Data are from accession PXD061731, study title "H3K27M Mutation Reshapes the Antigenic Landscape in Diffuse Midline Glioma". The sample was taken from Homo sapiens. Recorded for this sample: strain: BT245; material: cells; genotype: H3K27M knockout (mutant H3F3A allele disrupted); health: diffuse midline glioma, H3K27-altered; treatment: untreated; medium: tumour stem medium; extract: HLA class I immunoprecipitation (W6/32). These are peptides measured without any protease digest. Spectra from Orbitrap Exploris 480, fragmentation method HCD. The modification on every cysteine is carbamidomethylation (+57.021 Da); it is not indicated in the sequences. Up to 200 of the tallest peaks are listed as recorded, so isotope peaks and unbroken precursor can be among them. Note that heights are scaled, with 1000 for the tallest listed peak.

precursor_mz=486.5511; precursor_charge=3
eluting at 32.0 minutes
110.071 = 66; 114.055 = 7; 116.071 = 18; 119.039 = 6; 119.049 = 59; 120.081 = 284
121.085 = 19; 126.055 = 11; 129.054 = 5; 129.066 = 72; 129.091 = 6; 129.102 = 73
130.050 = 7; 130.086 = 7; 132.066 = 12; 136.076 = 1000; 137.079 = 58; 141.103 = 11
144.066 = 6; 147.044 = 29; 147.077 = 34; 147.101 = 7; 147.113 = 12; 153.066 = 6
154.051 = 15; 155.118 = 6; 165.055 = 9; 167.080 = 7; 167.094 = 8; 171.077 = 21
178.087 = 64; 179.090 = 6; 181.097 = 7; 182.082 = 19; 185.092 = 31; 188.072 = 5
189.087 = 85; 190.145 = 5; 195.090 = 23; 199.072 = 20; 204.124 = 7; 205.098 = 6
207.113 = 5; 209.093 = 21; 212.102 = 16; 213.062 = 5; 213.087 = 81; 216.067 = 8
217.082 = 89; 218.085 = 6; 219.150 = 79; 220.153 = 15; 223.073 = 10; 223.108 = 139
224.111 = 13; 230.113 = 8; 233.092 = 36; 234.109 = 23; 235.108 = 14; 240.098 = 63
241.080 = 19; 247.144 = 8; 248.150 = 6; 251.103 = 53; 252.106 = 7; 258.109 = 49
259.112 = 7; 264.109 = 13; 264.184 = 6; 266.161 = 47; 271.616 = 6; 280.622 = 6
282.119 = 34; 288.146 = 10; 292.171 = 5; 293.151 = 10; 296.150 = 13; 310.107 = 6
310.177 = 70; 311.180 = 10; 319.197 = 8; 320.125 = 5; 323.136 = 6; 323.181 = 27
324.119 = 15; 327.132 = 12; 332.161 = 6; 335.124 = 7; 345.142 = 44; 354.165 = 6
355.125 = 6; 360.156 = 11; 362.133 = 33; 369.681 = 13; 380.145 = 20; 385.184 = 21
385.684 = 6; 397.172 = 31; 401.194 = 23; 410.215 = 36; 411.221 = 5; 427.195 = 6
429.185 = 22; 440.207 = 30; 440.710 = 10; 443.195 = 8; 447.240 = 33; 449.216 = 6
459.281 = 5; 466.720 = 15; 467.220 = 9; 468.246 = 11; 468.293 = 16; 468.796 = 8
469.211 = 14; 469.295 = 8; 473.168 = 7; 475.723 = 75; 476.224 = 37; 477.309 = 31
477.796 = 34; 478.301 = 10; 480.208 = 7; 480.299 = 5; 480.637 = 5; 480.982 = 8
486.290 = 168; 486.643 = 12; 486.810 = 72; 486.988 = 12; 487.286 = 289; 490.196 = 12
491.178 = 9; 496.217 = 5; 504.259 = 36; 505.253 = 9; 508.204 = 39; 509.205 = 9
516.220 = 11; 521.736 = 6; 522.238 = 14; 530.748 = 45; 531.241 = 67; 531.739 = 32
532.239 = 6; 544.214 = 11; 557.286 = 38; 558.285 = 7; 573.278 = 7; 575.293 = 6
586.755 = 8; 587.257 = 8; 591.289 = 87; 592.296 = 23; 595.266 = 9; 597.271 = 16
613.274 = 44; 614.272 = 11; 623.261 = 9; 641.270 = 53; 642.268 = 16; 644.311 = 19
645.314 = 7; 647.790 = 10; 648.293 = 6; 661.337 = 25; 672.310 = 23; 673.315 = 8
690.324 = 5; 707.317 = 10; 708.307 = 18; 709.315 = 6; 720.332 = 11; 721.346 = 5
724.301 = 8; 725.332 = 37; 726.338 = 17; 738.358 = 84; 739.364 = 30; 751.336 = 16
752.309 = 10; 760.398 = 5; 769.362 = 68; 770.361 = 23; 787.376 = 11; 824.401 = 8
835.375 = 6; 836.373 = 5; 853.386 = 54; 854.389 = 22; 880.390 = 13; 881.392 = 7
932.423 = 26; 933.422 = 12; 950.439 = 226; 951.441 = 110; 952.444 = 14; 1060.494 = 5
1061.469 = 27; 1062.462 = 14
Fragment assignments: 182.08 y1 | 310.18 y2 | 447.24 y3 | 504.26 y4 | 591.29 y5 | 296.15 y5²⁺ | 738.36 y6 | 369.68 y6²⁺ | 853.39 y7 | 427.20 y7²⁺ | 950.44 y8 | 475.72 y8²⁺ | 647.79 y11²⁺ | 251.10 b2 | 380.15 b3 | 508.20 b4 | 293.15 y2-NH3 | 147.08 y2-NH3²⁺ | 573.28 y5-H2O | 835.38 y7-H2O | 932.42 y8-H2O | 466.72 y8-H2O²⁺ | 1060.49 y9-H2O | 1061.47 y9-NH3 | 530.75 y9-H2O²⁺ | 531.24 y9-NH3²⁺ | 595.27 y10-H2O²⁺ | 233.09 b2-H2O | 362.13 b3-H2O | 490.20 b4-H2O | 491.18 b4-NH3 | 223.11 a2 | 480.21 a4 | 185.09 PD-CO internal | 189.09 SE-CO internal | 199.07 SE-H2O internal | 207.11 FS-CO internal | 213.09 PD internal | 217.08 SE internal | 230.11 EQ-CO internal | 235.11 FS internal | 240.10 EQ-H2O internal | 258.11 EQ internal | 264.11 SGH-H2O internal | 266.16 HK internal | 282.12 SGH internal | 323.18 GHK internal | 327.13 SEQ-H2O internal | 345.14 SEQ internal | 360.16 PDF internal | 410.22 SGHK internal | 641.27 PDFSGH internal | 110.07 Imm-H | 120.08 Imm-F | 136.08 Imm-Y | 121.09 Imm-F M+1 | 137.08 Imm-Y M+1 | 218.09 SE internal M+1 | 224.11 a2 M+1 | 252.11 b2 M+1 | 259.11 EQ internal M+1 | 311.18 y2 M+1 | 411.22 SGHK internal M+1 | 467.22 y8-H2O²⁺ M+1 | 476.22 y8²⁺ M+1 | 509.21 b4 M+1 | 531.74 y9-NH3²⁺ M+1 | 532.24 y9-NH3²⁺ M+2 | 592.30 y5 M+1 | 642.27 PDFSGH internal M+1 | 648.29 y11²⁺ M+1 | 739.36 y6 M+1 | 836.37 y7-H2O M+1 | 854.39 y7 M+1 | 933.42 y8-H2O M+1 | 951.44 y8 M+1 | 952.44 y8 M+2
Top candidate: YSEQPDFSGHKY
Estimated probability: 99%
Next best: none
Modifications: none
Chemical formula: C66H88N16O22
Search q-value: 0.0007
Source protein: Autotaxin (ENPP2, Q13822)
Residues: 307-318